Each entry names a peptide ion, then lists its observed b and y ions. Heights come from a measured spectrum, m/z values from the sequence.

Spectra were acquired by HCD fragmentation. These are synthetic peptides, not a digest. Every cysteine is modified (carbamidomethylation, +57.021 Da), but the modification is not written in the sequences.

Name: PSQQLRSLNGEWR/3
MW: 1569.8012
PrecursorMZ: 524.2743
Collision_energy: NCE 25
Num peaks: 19
175.12 5 y1
185.09 13 b2
313.15 3 b3
355.70 3 b6++
361.20 15 y2
399.22 3 b7++
441.21 3 b4
455.76 5 b8++
509.26 11 y8++
512.78 3 b9++
547.26 4 y4
565.81 8 y9++
605.81 13 b11++
629.84 21 y10++
661.31 6 y5
693.87 49 y11++
737.38 100 y12++
774.39 1 y6
861.42 3 y7

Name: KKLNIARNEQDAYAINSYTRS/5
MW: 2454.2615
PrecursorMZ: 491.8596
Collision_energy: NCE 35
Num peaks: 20
106.05 4 y1
129.10 18 b2++
257.20 3 b2
262.15 4 y2
263.63 1 y4++
363.20 42 y3
370.28 1 b3
399.24 2 b10+++
437.58 21 b11+++
461.26 5 b12+++
526.26 29 y4
534.32 5 b9++
597.41 1 b5
598.35 5 b10++
613.29 38 y5
655.86 43 b11++
691.38 100 b12++
727.34 38 y6
772.91 39 b13++
808.43 20 b14++

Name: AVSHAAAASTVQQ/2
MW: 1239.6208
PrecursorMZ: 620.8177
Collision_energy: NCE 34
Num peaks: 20
147.08 100 y1
171.11 3 b2
275.14 44 y2
304.66 3 b7++
340.18 11 b8++
374.20 5 y3
383.70 2 b9++
395.20 22 b4
434.22 1 b10++
466.24 50 b5
475.25 2 y4
492.25 2 y10++
537.28 50 b6
562.28 1 y5
608.32 68 b7
679.35 76 b8
766.38 22 b9
867.43 25 b10
966.50 11 b11
1094.56 9 b12

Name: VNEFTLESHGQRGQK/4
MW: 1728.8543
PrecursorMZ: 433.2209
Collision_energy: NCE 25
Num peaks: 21
147.11 4 y1
214.12 22 b2
299.83 5 y8+++
337.19 6 y6++
342.84 1 y9+++
343.16 8 b3
380.54 6 y10+++
405.72 7 y7++
414.22 28 y11+++
449.24 37 y8++
463.24 20 y12+++
490.23 2 b4
506.25 6 y13+++
513.76 76 y9++
544.27 12 y14+++
570.30 63 y10++
620.82 100 y11++
673.37 6 y6
694.36 70 y12++
758.88 8 y13++
897.46 1 y8

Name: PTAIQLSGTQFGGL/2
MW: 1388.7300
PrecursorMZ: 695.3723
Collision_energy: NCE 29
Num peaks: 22
132.10 73 y1
189.12 90 y2
199.11 16 b2
246.14 71 y3
270.14 50 b3
383.23 59 b4
393.21 91 y4
511.29 84 b5
521.27 22 y5
622.32 7 y6
624.37 100 b6
679.34 12 y7
711.40 31 b7
766.37 29 y8
768.43 14 b8
869.47 19 b9
879.46 16 y9
997.53 80 b10
1007.52 10 y10
1144.60 30 b11
1201.62 11 b12
1258.64 9 b13

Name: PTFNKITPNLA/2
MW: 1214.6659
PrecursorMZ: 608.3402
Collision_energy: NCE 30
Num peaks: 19
199.11 80 b2
203.14 41 y2
317.18 5 y3
346.18 6 b3
401.73 6 b7++
414.23 99 y4
450.25 6 b8++
460.22 21 b4
507.27 100 b9++
515.28 42 y5
563.82 73 b10++
588.31 34 b5
701.40 35 b6
756.46 8 y7
802.45 75 b7
870.50 35 y8
1013.54 51 b9
1017.57 65 y9
1118.62 41 y10

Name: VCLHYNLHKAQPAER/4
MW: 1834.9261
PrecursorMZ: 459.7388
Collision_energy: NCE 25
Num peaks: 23
175.12 2 y1
236.63 7 y4++
260.11 8 b2
304.16 2 y2
375.20 3 y3
394.18 2 b6++
400.22 6 y7++
442.90 5 y11+++
468.75 10 y8++
472.25 21 y4
488.59 21 y12+++
510.25 3 b4
511.60 1 b13+++
525.30 3 y9++
526.28 47 y13+++
579.63 100 y14+++
582.32 6 y10++
600.31 4 y5
663.85 11 y11++
671.35 7 y6
682.85 2 b11++
732.38 6 y12++
799.44 2 y7

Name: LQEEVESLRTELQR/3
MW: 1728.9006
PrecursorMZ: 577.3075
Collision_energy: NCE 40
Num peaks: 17
175.12 38 y1
242.15 20 b2
303.18 4 y2
371.19 3 b3
401.73 2 y6++
416.26 15 y3
458.27 5 y7++
501.79 34 y8++
545.30 7 y4
566.31 27 y9++
615.84 38 y10++
646.35 18 y5
680.36 40 y11++
744.89 100 y12++
778.40 1 b13++
808.92 18 y13++
1314.65 4 b11

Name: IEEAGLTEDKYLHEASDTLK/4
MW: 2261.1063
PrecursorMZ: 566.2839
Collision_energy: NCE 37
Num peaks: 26
147.11 100 y1
243.13 77 b2
260.20 28 y2
361.24 54 y3
372.18 7 b3
450.72 34 y8++
476.27 10 y4
507.27 7 y9++
550.61 9 y14+++
563.30 29 y5
588.80 14 y10++
607.31 10 y16+++
634.34 69 y6
652.85 30 y11++
710.36 36 y12++
750.37 19 b13++
763.38 70 y7
774.88 29 y13++
825.40 67 y14++
881.95 12 y15++
900.44 81 y8
910.46 26 y16++
945.98 19 y17++
1013.53 47 y9
1176.59 44 y10
1419.71 10 y12

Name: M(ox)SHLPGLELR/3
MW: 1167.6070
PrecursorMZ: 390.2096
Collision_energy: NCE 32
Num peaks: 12
175.12 50 y1
265.67 3 y4++
288.20 95 y2
342.71 25 y6++
372.13 40 b3
417.25 100 y3
485.22 26 b4
530.33 26 y4
587.35 77 y5
639.29 19 b6
684.40 44 y6
797.49 4 y7

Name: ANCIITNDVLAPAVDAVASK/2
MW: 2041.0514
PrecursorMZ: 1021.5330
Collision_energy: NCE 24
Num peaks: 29
147.11 1 y1
234.14 5 y2
305.18 13 y3
346.12 22 b3
404.25 3 y4
459.20 27 b4
475.29 5 y5
572.29 22 b5
590.31 10 y6
673.33 7 b6
689.38 3 y7
760.42 1 y8
787.38 3 b7
857.47 100 y9
902.40 9 b8
928.51 62 y10
928.99 2 y18++
1001.47 16 b9
1041.59 53 y11
1114.56 13 b10
1140.66 17 y12
1185.59 20 b11
1255.69 17 y13
1369.73 18 y14
1452.75 2 b14
1470.78 43 y15
1583.86 19 y16
1696.95 2 y17
1737.88 2 b17

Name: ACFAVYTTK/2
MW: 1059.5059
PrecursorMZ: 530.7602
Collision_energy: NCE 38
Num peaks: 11
147.11 37 y1
232.08 100 b2
248.16 72 y2
349.21 96 y3
379.14 38 b3
450.18 4 b4
512.27 98 y4
611.34 44 y5
682.38 80 y6
829.45 62 y7
989.48 2 y8